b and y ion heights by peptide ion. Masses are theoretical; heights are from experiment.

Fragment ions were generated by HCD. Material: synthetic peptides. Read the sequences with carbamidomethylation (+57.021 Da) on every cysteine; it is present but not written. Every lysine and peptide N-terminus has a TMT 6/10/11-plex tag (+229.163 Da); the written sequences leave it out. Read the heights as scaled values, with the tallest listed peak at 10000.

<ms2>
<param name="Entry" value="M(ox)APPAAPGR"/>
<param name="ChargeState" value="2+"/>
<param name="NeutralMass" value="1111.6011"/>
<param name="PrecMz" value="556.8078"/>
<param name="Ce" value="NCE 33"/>
<MZ>175.119 329.193 333.190 377.206 400.230 448.243 545.295 568.320 665.373 713.385 736.410 784.422</MZ>
<y>3201 2400 900 3799 800 4399 600 900 10000 1500 4399 3799</y>
<annotation>"y1" "y3" "y7 2+" "b1" "y4" "b2" "b3" "y6" "y7" "b5" "y8" "b6"</annotation>
</ms2>

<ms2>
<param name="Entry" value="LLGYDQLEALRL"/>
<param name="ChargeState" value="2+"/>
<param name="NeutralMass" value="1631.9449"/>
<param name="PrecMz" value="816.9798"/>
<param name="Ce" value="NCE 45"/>
<MZ>288.203 343.254 401.287 456.338 472.324 513.360 601.367 676.423 714.451 791.450 842.509 919.509 957.536 1032.593 1161.635 1177.621 1290.705</MZ>
<y>2100 10000 700 3799 2700 4199 900 2100 400 4399 2000 3000 200 500 600 1100 700</y>
<annotation>"y2" "b1" "y3" "b2" "y4" "b3" "y5" "b4" "y6" "b5" "y7" "b6" "y8" "b7" "b8" "y10" "y11"</annotation>
</ms2>

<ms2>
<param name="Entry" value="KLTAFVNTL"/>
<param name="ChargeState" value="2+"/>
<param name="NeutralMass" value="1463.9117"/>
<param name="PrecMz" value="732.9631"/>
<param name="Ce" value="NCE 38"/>
<MZ>132.102 233.150 347.193 436.802 510.336 559.871 587.428 616.892 667.416 700.512 801.560 872.597 1019.665 1118.734 1232.777</MZ>
<y>200 1200 200 5601 10000 4399 900 4900 600 400 600 1100 1400 400 300</y>
<annotation>"y1" "y2" "y3" "b4 2+" "b5 2+" "b6 2+" "b1" "b7 2+" "b8 2+" "b2" "b3" "b4" "b5" "b6" "b7"</annotation>
</ms2>